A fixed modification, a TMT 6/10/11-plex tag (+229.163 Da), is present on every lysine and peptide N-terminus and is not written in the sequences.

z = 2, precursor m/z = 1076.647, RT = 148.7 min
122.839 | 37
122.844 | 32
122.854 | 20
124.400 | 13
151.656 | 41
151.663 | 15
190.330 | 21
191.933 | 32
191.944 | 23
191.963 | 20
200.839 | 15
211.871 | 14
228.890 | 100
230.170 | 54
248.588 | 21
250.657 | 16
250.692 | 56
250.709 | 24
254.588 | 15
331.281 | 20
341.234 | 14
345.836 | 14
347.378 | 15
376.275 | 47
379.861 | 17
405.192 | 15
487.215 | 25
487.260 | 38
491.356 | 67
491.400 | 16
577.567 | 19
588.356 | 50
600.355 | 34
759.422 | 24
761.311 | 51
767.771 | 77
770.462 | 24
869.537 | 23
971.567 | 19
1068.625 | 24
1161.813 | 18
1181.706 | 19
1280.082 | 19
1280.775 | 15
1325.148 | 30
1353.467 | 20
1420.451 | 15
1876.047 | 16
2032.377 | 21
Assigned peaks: intact tag = 230.170, y3 = 588.356, y1 = 376.275, b4 = 600.355, y5 = 759.422, b9 = 1068.625, b6 = 770.462, b7 = 869.537, b10 = 1181.706, y7 = 971.567, b11 = 1280.775
Rank 1: LAADGLVQAIVLGNPDK
Estimated confidence: almost certain, 99%
Monoisotopic mass: 2151.2669 Da | Cleavages seen: 9 of 16 | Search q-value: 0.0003

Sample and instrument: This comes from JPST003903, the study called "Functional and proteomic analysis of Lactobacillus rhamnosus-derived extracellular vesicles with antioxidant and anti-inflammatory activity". The sample was obtained from Lacticaseibacillus rhamnosus. Recorded for this sample: strain: BS-Pro-8 (KCTC 15876BP); material: bacterial vesicles (extracellular vesicles and cell-derived vesicles, pooled); method: TMT 6-plex, nano-LC C18, Orbitrap Exploris 480; tmt channels: extracellular vesicles and cell-derived vesicles. The digest was prepared with trypsin. The method of fragmentation was HCD.